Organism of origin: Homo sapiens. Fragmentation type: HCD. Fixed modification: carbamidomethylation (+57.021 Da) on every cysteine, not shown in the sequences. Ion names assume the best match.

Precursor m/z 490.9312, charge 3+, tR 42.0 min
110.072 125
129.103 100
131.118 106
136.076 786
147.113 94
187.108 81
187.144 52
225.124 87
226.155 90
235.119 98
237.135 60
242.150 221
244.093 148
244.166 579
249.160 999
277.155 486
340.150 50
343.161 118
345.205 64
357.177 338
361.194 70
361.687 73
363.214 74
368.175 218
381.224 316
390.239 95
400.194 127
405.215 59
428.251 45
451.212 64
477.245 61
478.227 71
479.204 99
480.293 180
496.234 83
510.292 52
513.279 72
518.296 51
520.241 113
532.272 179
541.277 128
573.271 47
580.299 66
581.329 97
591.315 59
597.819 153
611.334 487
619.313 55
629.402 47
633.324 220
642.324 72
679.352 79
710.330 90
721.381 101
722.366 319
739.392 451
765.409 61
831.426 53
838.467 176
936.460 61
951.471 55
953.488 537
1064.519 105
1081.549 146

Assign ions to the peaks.
  147.11 y1 +K
  244.17 y2 +P
  381.22 y3 +H
  480.29 y4 +V
  611.33 y5 +M
  739.39 y6 +Q
  838.47 y7 +V
  953.49 y8 +D
  477.25 y8^2
  1081.55 y9 +Q
  541.28 y9^2
  597.82 y10^2 +L
  679.35 y11^2 +Y
  277.16 b2 +IY
  390.24 b3 +L
  518.30 b4 +Q
  633.32 b5 +D
  129.10 y1-18
  226.16 y2-18
  363.21 y3-18
  722.37 y6-17
  361.69 y6-17^2
  936.46 y8-17
  1064.52 y9-17
  532.27 y9-18^2
  249.16 a2
  235.12 internal HP
  237.14 internal VH
  242.15 internal LQ
  244.09 internal QD
  343.16 internal QDV
  357.18 internal LQD
  368.18 internal MVH
  405.22 internal YLQ
  496.23 internal QMVH
  520.24 internal YLQD
  110.07 imm(H)
  136.08 imm(Y)

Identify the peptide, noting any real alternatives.
1. IYLQDVQMVHPK 0.99

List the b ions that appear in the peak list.
b2, b3, b4 and b5.

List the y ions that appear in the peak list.
y1, y2, y3, y4, y5, y6, y7, y8, y9, y10 and y11.